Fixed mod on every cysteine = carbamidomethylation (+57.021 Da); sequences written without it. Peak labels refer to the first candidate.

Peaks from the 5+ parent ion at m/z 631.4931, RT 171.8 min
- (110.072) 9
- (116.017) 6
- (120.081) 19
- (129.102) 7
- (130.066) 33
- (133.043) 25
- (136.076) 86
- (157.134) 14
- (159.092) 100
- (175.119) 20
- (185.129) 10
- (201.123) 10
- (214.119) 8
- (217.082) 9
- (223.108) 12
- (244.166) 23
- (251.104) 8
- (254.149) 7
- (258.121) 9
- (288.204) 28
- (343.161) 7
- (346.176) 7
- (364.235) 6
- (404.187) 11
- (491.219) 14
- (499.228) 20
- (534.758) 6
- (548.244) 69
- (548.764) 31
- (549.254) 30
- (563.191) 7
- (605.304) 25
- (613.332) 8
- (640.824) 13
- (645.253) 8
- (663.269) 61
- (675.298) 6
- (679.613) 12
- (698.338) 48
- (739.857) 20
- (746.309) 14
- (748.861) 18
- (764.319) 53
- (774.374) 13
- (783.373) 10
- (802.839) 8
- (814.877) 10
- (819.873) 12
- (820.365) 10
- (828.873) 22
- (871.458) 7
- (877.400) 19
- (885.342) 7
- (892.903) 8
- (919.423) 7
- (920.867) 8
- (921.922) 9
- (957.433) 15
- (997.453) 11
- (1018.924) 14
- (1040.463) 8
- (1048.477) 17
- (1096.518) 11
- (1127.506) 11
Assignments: 110.072: immonium H | 133.043: immonium C(cam) | 136.076: immonium Y | 157.134: internal LA-CO | 159.092: immonium W | 175.119: y1 | 185.129: internal LA | 201.123: internal LS | 217.082: internal DT | 223.108: internal SY-CO | 251.104: internal SY | 364.235: b3 | 404.187: y3 | 491.219: y4 | 499.228: b8^2 | 548.244: y5 | 548.764: b9^2 | 563.191: internal DTCW | 605.304: b10^2 | 640.824: b11^2 | 645.253: y6-H2O | 663.269: y6 | 698.338: b12^2 | 739.857: b13-H2O^2 | 746.309: y7-H2O | 748.861: b13^2 | 764.319: y7 | 819.873: b14-H2O^2 | 820.365: y14-H2O^2 | 828.873: b14^2 | 877.400: y8 | 921.922: b15^2 | 957.433: b16^2 | 997.453: b8 | 1040.463: y9 | 1048.477: b18-H2O^2 | 1096.518: b9 | 1127.506: y10
Peptide call: LLHHDDHEVLADTCWALSYLTDGSNDR (almost certain)
Elemental formula: C135H201N39O47S
Calculated mass: 3152.4258 Da
Share of listed intensity explained: 74%
Cleavages seen: 19 of 26
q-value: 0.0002
Measured neutral mass: 3152.429 Da
Residues the ladder does not order: L1-H3, H4-E8, N25-D26

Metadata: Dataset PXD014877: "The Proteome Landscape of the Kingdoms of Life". Experimental condition: organism: Gallus gallus; fraction: high-pH fraction 7. The proteins were cleaved with trypsin. Acquisition: HCD on Q Exactive.